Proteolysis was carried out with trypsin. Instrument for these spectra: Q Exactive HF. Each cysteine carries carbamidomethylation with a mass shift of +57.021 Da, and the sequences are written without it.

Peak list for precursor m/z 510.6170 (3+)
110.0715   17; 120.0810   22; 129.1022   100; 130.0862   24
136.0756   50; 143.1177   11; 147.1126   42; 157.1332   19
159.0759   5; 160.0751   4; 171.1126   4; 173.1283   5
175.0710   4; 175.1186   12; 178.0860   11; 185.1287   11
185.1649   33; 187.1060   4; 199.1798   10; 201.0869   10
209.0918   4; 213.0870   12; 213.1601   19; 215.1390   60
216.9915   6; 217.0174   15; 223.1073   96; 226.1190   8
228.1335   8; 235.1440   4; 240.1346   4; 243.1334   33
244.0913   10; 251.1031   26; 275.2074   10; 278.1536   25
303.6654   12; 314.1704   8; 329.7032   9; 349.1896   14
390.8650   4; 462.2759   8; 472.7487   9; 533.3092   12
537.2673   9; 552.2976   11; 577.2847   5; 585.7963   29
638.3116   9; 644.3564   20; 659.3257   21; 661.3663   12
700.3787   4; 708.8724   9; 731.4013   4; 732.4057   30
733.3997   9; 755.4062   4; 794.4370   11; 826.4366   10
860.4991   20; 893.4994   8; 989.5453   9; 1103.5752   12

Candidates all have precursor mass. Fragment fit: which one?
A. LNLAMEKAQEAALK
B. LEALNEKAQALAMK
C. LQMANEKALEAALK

Answer: B (LEALNEKAQALAMK).

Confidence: 0.99
Peak identities: 129.1022 (y1-H2O); 130.0862 (y1-NH3); 147.1126 (y1); 215.1390 (a2); 243.1334 (b2); 278.1536 (y2); 314.1704 (b3); 349.1896 (y3); 462.2759 (y4); 533.3092 (y5); 552.2976 (y10^2); 644.3564 (y12^2); 661.3663 (y6); 708.8724 (y13^2); 732.4057 (y7); 860.4991 (y8); 989.5453 (y9); 1103.5752 (y10)